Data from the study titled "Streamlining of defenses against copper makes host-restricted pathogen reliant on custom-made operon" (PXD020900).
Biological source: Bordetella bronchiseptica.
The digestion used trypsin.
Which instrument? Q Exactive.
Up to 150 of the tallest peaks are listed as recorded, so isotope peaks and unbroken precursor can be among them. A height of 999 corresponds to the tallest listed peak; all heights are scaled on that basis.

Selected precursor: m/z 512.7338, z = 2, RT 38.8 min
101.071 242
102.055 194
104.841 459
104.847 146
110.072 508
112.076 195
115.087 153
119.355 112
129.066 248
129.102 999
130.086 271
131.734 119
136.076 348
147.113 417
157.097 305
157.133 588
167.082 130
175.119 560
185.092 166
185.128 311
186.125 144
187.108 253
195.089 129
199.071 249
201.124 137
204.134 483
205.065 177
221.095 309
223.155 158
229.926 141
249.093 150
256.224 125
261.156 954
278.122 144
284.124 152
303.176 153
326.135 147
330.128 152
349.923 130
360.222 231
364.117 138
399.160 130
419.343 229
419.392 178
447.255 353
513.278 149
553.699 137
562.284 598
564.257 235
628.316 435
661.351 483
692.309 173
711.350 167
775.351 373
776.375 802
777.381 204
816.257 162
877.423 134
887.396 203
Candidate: M(ox)TDVDSVGGK
Probability: 0.99
Lower-ranked matches: none in contention
PTMs: oxidation on M1
Matched intensity: 45%
Backbone bonds with an ion: 9 of 9
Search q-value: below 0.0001
Observed mass: 1023.453 Da
Ions assigned: y1-H2O 129.102; y1-NH3 130.086; y1 147.113; b2-CH4SO 185.092; y2-H2O 186.125; y2-NH3 187.108; y2 204.134; a2 221.095; b2 249.093; y3 261.156; internal DVD 330.128; y4 360.222; b3 364.117; y5 447.255; y6 562.284; y7 661.351; y8 776.375; y8 isotope 777.381; y9 877.423